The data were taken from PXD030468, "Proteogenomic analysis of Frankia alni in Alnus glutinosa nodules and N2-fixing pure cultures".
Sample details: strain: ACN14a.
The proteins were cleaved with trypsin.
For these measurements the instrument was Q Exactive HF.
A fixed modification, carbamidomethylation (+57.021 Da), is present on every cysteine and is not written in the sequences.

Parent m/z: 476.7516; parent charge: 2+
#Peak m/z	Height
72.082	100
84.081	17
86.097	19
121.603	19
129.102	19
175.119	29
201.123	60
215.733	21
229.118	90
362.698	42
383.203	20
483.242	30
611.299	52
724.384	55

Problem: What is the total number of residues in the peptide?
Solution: 8 residues long.

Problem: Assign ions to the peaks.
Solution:
- 175.119: y1
- 483.242: y4
- 611.299: y5
- 724.384: y6
- 362.698: y6 2+
- 229.118: b2
- 201.123: a2
- 72.082: Imm-V
- 86.097: Imm-L/I

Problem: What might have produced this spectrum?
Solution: VELQNGHR, confident, 98%

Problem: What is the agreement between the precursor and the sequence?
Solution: The m/z should be 476.7516 in theory, so the error is 0.0 ppm.

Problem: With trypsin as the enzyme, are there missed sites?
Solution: None present.

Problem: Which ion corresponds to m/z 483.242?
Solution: m/z: 483.242 | Ion: y4 | Description: the last 4 residues (NGHR), charge 1+